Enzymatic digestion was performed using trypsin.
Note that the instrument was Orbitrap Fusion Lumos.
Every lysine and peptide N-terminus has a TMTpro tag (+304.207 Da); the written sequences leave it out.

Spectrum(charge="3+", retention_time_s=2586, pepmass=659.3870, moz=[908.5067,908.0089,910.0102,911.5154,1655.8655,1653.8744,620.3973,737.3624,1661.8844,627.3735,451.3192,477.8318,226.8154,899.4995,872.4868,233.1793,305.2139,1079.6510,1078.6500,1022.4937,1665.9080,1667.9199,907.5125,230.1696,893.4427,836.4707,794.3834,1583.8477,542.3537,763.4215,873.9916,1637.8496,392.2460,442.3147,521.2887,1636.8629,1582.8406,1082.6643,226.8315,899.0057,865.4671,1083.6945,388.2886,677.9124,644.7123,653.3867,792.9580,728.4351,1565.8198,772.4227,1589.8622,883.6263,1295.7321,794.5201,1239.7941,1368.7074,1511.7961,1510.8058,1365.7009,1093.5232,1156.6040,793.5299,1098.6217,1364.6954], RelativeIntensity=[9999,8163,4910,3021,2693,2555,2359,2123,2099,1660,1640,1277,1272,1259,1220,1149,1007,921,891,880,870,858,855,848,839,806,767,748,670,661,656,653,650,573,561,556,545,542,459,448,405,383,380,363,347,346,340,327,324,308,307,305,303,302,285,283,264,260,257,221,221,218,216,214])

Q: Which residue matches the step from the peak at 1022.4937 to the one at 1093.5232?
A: It works out to 71.0295, which fits alanine (A) (residue mass 71.0371).

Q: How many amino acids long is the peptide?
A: A total of 10 residues.

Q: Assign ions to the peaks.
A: 451.3192 = y1 | 883.6263 = y2 | 442.3147 = y2^2 | 477.8318 = y3^2 | 1083.6945 = y4 | 542.3537 = y4^2 | 1239.7941 = y6 | 620.3973 = y6^2 | 677.9124 = y7^2 | 728.4351 = y8^2 | 792.9580 = y9^2 | 392.2460 = b1 | 521.2887 = b2 | 737.3624 = b4 | 794.3834 = b5 | 1022.4937 = b7 | 1093.5232 = b8 | 763.4215 = b9^2 | 653.3867 = precursor-18^3 | 305.2139 = whole tag

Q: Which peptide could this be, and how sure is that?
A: SETDGVEAKK
Match confidence: firm, 99%

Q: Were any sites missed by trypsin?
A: Total missed: 1 (after K9).

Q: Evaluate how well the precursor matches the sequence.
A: Taking 659.3875 as the calculated m/z, the error equals -0.8 ppm.

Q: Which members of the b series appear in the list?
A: b1, b2, b4, b5, b7, b8 and b9.